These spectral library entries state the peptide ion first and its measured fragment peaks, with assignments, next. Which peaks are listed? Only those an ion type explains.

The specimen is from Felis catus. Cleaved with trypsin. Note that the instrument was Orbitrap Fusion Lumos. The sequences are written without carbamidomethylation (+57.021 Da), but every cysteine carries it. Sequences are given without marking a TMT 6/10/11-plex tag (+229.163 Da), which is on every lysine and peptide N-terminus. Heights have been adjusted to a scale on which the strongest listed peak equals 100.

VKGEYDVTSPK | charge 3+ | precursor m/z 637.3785
mz 230.170 intensity 39 [whole tag]
mz 237.168 intensity 8 [y2 2+]
mz 329.239 intensity 4 [b1]
mz 376.276 intensity 20 [y1]
mz 436.784 intensity 16 [b4 2+]
mz 473.328 intensity 40 [y2]
mz 518.315 intensity 7 [b5 2+]
mz 560.360 intensity 14 [y3]
mz 575.829 intensity 100 [b6 2+]
mz 625.364 intensity 22 [b7 2+]
mz 631.375 intensity 7 [precursor-H2O 3+]
mz 661.408 intensity 18 [y4]
mz 666.881 intensity 8 [b8-H2O 2+]
mz 675.886 intensity 14 [b8 2+]
mz 710.397 intensity 6 [b9-H2O 2+]
mz 719.403 intensity 9 [b9 2+]
mz 760.475 intensity 20 [y5]
mz 791.444 intensity 7 [y10 2+]
mz 1150.651 intensity 11 [b6]
mz 1249.717 intensity 4 [b7]
mz 1437.796 intensity 4 [b9]
Confidence in the match: 0.99

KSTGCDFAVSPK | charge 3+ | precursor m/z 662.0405
mz 230.170 intensity 27 [whole tag]
mz 237.168 intensity 6 [y2 2+]
mz 376.276 intensity 42 [y1]
mz 473.329 intensity 43 [y2]
mz 554.298 intensity 100 [b6 2+]
mz 560.360 intensity 30 [y3]
mz 627.833 intensity 33 [b7 2+]
mz 656.036 intensity 9 [precursor-H2O 3+]
mz 659.430 intensity 12 [y4]
mz 712.883 intensity 13 [b9 2+]
mz 730.467 intensity 8 [y5]
mz 756.402 intensity 8 [b10 2+]
mz 877.536 intensity 9 [y6]
mz 1107.587 intensity 9 [b6]
mz 1325.688 intensity 7 [b8]
Confidence in the match: 0.99